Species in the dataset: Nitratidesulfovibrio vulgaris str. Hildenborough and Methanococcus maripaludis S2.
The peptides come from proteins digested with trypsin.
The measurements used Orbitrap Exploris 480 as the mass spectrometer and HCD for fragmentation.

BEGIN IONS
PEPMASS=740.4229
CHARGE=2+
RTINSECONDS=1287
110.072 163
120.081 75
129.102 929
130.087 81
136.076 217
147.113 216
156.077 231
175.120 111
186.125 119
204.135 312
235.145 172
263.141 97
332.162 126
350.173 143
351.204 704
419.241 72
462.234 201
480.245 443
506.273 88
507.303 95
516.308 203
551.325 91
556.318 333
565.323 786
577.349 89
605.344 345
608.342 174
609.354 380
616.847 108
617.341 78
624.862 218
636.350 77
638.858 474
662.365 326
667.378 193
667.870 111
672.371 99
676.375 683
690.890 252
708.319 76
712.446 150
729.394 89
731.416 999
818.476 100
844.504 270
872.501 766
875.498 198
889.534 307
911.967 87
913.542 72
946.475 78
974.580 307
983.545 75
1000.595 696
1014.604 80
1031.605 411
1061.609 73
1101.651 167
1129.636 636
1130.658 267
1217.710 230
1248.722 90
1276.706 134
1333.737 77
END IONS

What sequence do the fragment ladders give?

The precursor has m/z 740.4229 and charge 2+, which gives a neutral mass of 1478.831 Da.

Take water plus a proton (19.018) as the start and read the y series from the C-terminus:
y1 147.113: +128.095 = K
y2 204.135: +57.022 = G
y3 351.204: +147.069 = F
y4 480.245: +129.041 = E
y5 608.342: +128.097 = K
y7 818.476: +210.134 = a gap, perhaps L/I + P
y8 875.498: +57.022 = G
y9 974.580: +99.082 = V
y10 1061.609: +87.029 = S
Difference between MH+ and the last y ion: 418.23 = unidentified residues

Reading from the N-terminal end, the b series starts at a proton (1.007):
b? 419.241: +418.234 = unidentified residues
b? 506.273: +87.032 = S
b? 605.344: +99.071 = V
b? 662.365: +57.021 = G
b? 872.501: +210.136 = a gap, perhaps L/I + P
b? 1000.595: +128.094 = K
b? 1129.636: +129.041 = E
b? 1276.706: +147.070 = F
b? 1333.737: +57.031 = G
Mass difference, last b ion to MH+ minus H2O: 128.09 = K

Partial sequence: <gap 418.234>SVG<gap 210.136>KEFGK.

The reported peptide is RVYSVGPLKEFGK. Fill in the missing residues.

The gap of 418.234 is RVY, calculated 418.233.
The gap of 210.136 is PL, calculated 210.137.
Peptide mass: 1478.825 Da (calculated).

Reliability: very strong
Fragment assignments: {"147.113": "y1+", "204.135": "y2+", "351.204": "y3+", "480.245": "y4+", "608.342": "y5+", "818.476": "y7+", "875.498": "y8+", "974.580": "y9+", "1061.609": "y10+", "419.241": "b3+", "506.273": "b4+", "605.344": "b5+", "662.365": "b6+", "872.501": "b8+", "1000.595": "b9+", "1129.636": "b10+", "565.323": "b10++", "1276.706": "b11+", "638.858": "b11++", "1333.737": "b12+", "667.378": "b12++", "129.102": "y1-H2O+", "130.087": "y1-NH3+", "186.125": "y2-H2O+", "462.234": "y4-H2O+", "556.318": "b10-H2O++", "577.349": "a5+", "844.504": "a8+", "1101.651": "a10+", "731.416": "p-H2O++", "235.145": "internal-VY-CO", "263.141": "internal-VY", "332.162": "internal-VYS-H2O", "350.173": "internal-VYS", "672.371": "internal-PLKEFG", "120.081": "Imm-F", "136.076": "Imm-Y"}